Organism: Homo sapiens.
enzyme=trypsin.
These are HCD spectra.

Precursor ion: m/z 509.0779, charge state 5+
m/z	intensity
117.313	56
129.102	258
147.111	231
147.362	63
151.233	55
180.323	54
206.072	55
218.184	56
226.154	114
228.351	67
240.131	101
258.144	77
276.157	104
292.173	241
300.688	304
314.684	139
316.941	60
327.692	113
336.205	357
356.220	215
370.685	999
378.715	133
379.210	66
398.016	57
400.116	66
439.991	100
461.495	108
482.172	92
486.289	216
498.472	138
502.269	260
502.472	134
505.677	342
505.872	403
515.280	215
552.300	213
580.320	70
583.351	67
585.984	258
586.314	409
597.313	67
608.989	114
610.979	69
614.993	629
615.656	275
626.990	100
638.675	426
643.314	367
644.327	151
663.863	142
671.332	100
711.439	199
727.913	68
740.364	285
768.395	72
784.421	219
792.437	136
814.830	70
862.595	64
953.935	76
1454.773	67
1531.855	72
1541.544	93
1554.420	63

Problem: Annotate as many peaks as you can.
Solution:
- b2 2+, 129.10
- y1, 147.11
- b4 2+, 258.14
- y2, 276.16
- b5 2+, 314.68
- y6 2+, 356.22
- y4, 486.29
- precursor-NH3 5+, 505.68
- b4, 515.28
- y14 3+, 552.30
- y15 3+, 585.98
- y15 3+ 13C, 586.31
- b16 3+, 610.98
- y16 3+, 614.99
- y17 3+, 638.68
- y11 2+, 663.86
- y6, 711.44
- y12 2+, 727.91
- y13 2+, 792.44

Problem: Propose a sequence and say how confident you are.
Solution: KKEELASTAEKTEQKEPKPLEK [99%]

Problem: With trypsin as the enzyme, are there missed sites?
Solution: Total missed: 4 (after K1, K2, K11 and K15).

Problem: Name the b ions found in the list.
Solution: b2, b4, b5 and b16.

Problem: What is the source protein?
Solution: DnaJ homolog subfamily C member 12 (DNAJC12, Q9UKB3), residues 136 to 157.